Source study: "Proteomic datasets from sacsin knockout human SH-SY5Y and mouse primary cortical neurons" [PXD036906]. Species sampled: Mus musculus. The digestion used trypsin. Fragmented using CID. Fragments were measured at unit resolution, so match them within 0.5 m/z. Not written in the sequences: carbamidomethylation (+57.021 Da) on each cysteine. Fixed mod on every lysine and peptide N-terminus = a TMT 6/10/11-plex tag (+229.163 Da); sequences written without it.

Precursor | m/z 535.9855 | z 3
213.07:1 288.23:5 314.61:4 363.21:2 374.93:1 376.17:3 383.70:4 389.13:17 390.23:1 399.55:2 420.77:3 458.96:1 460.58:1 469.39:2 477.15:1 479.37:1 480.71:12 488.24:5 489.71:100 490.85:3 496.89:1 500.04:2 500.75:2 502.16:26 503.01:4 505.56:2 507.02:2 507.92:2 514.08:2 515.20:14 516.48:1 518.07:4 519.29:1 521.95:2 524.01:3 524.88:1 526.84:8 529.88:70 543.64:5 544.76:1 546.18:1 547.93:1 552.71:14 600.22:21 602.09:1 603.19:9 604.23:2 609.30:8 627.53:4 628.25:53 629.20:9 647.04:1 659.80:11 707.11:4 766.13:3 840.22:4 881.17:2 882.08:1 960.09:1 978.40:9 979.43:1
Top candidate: LTALPDYTLTLR (99%)
Theoretical neutral mass: 1604.9340 Da | Explained intensity: 82% | Bond coverage: 7 of 11 | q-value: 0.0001 | Residues whose order the peaks leave open: L1-A3, P5-D6, L11-R12
Labelled peaks:
m/z 383.70: y6++
m/z 389.13: y3
m/z 390.23: y3 M+1
m/z 420.77: b6++
m/z 480.71: y8-H2O++
m/z 489.71: y8++
m/z 502.16: y4
m/z 503.01: y4 M+1
m/z 515.20: b3
m/z 529.88: precursor-H2O+++
m/z 543.64: b8-H2O++
m/z 552.71: b8++
m/z 600.22: b9-H2O++ or a4
m/z 603.19: y5
m/z 604.23: y5 M+1
m/z 609.30: b9++
m/z 628.25: b4
m/z 629.20: b4 M+1
m/z 659.80: b10++
m/z 840.22: b6
m/z 978.40: y8
m/z 979.43: y8 M+1